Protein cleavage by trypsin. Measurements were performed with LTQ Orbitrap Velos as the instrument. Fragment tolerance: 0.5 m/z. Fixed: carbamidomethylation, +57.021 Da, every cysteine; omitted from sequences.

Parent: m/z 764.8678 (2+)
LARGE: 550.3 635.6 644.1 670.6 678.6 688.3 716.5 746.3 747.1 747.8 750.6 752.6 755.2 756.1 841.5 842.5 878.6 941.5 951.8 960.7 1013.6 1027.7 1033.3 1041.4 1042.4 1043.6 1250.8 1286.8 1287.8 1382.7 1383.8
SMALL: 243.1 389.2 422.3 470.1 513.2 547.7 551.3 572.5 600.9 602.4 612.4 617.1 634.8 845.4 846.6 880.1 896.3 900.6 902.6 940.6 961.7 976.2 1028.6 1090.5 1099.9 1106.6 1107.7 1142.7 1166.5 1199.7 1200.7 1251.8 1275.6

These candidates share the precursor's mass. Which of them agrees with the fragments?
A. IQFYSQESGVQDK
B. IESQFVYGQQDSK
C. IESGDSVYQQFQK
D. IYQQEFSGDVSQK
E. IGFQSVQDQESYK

C.

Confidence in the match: 99%
Peaks accounted for: b2 = 243.1 | y3 = 422.3 | y4 = 550.3 | y4+i = 551.3 | y11²⁺ = 644.1 | b7-H2O = 670.6 | y5 = 678.6 | b7 = 688.3 | y6 = 841.5 | y6+i = 842.5 | y7 = 940.6 | y8 = 1027.7 | y8+i = 1028.6 | b10-NH3 = 1090.5 | y9 = 1142.7 | y10 = 1199.7 | y11 = 1286.8 | y11+i = 1287.8 | b12 = 1382.7